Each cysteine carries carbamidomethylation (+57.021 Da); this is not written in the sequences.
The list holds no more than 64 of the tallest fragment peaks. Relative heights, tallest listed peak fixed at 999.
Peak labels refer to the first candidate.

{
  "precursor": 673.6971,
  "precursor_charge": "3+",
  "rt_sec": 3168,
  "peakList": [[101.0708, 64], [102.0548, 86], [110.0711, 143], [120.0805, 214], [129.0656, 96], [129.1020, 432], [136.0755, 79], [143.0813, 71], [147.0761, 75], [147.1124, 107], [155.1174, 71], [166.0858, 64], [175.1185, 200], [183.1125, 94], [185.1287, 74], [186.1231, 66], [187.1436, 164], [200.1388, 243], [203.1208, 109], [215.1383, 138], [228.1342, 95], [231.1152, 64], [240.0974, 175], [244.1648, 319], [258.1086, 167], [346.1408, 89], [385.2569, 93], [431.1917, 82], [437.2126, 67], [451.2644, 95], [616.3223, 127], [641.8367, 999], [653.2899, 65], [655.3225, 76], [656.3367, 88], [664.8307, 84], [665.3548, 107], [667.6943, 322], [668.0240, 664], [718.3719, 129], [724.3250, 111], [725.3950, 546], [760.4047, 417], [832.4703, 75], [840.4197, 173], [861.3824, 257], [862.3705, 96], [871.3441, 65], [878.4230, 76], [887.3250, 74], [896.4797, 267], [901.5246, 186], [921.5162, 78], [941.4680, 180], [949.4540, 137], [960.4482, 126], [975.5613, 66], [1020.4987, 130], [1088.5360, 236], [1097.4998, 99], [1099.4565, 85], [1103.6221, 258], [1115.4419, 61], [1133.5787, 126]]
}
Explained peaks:
m/z 175.1185: y1 +R
m/z 437.2126: y3 +FD
m/z 653.2899: y5 +TD
m/z 724.3250: y6 +A
m/z 861.3824: y7 +H
m/z 431.1917: y7²⁺
m/z 960.4482: y8 +V
m/z 1097.4998: y9 +H
m/z 760.4047: y13²⁺
m/z 896.4797: y16²⁺ +SGK
m/z 228.1342: b2 +QV
m/z 101.0708: a1
m/z 200.1388: a2
m/z 667.6943: precursor-H2O³⁺
m/z 668.0240: precursor-NH3³⁺
m/z 110.0711: imm(H)
m/z 120.0805: imm(F)
Match: QVSGKPLVIHVHATDFDR
Certainty: 0.99
Lower-ranked matches: none
Modified residues: none
Elemental formula: C90H143N27O26
Calculated monoisotopic mass: 2018.0698 Da
Explained intensity: 33%
Cleavages seen: 9 of 17
Precursor neutral mass: 2018.069 Da
Probable co-eluting peptide: EQFTDPNEPIR (2+, m/z 673.32): b2 258.1086, y3 385.2569, y6 725.3950, y7 840.4197, y8 941.4680, y9 1088.5360

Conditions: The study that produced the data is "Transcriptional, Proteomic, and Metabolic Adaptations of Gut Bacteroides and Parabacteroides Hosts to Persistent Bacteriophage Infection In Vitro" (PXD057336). Protease for the digest: trypsin. Measured on Orbitrap Exploris 480 (HCD).